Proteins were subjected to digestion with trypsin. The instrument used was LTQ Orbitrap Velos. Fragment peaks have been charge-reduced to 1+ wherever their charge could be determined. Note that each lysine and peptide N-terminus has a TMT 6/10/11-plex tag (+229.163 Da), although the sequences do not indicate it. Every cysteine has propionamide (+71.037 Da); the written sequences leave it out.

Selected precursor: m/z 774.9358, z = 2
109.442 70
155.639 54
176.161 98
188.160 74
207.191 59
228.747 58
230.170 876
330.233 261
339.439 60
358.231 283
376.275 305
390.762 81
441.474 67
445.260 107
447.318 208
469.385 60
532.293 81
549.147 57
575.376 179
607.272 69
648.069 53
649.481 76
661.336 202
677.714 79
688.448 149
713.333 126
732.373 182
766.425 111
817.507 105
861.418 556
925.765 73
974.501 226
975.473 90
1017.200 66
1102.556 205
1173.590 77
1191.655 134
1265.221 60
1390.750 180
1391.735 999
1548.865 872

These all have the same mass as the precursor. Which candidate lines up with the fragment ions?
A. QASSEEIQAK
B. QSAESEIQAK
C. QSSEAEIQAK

C fits best.

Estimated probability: 99%
Identified fragments:
cleaved tag: 230.170
a1: 330.233
b1: 358.231
y1: 376.275
b2: 445.260
y2: 447.318
b3: 532.293
y3: 575.376
b4: 661.336
y4: 688.448
b5: 732.373
precursor-17^2+: 766.425
y5: 817.507
b6: 861.418
b7: 974.501
b8: 1102.556
b9: 1173.590
y9: 1191.655
precursor: 1548.865